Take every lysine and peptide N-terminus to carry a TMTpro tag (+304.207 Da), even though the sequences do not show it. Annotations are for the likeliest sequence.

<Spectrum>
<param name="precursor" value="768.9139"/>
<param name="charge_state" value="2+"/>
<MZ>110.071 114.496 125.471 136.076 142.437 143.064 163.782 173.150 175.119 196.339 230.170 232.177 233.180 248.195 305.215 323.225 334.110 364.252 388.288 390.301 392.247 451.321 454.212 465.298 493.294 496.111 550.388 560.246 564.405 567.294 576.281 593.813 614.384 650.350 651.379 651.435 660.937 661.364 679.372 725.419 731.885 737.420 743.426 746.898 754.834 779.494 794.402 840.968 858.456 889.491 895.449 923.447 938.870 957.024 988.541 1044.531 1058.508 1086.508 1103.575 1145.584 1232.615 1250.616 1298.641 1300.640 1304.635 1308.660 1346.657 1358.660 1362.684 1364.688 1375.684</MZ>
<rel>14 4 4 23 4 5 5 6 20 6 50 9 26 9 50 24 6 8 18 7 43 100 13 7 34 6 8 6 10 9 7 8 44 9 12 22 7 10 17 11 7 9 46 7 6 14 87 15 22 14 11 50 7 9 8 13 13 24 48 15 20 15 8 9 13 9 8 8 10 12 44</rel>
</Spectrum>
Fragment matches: 451.321 y1, 614.384 y2, 743.426 y3, 858.456 y4, 1044.531 y5, 1145.584 y6, 392.247 b1, 493.294 b2, 679.372 b3, 794.402 b4, 923.447 b5, 1086.508 b6, 725.419 y3-18, 661.364 b3-18, 364.252 a1, 465.298 a2, 651.379 a3, 895.449 a5, 1058.508 a6, 136.076 Y immonium, 305.215 tag ion
Proposed peptide: STWDEYK
Confidence in the match: 99%
Modifications: only the fixed ones | Monoisotopic mass: 1535.8117 Da | Intensity explained: 51% | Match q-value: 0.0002 | Protein: Lipoyl synthase, mitochondrial (Lias, Q99M04) | Organism: Mus musculus | Observed mass: 1535.813 Da | Order not shown by the fragments: none

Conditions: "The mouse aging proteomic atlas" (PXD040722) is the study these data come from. The sample was sourced from Mus musculus. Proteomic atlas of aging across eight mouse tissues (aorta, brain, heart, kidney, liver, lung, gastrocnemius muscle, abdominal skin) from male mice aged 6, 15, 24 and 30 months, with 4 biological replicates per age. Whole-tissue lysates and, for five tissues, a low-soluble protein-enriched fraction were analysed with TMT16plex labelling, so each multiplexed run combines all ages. Recorded for this sample: strain: C57BL/6J; genotype: wild type; mixed in run: ages 6, 15, 24 and 30 months. Proteins were digested with trypsin. Data acquired on Orbitrap Fusion Lumos.